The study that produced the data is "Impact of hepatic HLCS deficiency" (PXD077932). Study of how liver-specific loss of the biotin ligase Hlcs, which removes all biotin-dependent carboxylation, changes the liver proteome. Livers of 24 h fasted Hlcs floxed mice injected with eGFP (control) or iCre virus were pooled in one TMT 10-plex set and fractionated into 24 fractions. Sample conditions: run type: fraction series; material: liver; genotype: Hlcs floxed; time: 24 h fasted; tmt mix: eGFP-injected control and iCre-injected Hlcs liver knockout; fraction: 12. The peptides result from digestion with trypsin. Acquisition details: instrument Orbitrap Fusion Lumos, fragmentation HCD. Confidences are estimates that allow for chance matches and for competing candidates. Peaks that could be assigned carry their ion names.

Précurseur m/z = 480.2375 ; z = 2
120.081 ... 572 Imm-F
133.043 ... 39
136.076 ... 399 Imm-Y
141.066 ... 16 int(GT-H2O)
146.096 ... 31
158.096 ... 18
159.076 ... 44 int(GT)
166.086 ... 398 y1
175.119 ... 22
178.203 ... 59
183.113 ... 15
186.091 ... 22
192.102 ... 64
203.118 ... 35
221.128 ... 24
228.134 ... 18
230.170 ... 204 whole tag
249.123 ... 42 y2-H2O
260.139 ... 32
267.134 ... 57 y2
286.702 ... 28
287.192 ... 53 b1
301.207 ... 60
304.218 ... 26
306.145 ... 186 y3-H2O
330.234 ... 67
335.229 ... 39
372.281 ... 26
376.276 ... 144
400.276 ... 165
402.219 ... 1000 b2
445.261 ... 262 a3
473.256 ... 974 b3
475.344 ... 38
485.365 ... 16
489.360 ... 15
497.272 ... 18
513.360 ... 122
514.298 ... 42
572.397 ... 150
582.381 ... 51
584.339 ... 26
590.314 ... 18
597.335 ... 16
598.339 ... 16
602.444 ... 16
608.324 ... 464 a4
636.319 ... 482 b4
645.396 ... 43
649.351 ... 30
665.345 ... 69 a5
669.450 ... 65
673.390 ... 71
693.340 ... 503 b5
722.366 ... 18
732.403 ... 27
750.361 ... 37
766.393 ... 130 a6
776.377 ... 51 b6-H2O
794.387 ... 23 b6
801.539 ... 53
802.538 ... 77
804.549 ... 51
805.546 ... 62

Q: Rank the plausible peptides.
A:
1) [+229.1629]-GDAYGTF (99%)

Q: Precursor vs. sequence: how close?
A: Since the calculated m/z is 480.2372, the error works out to +0.6 ppm.

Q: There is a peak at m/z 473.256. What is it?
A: Peak m/z 473.256 -> b3: the first 3 residues (GDA), charge 1+.

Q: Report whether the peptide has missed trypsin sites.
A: Missed sites: 0.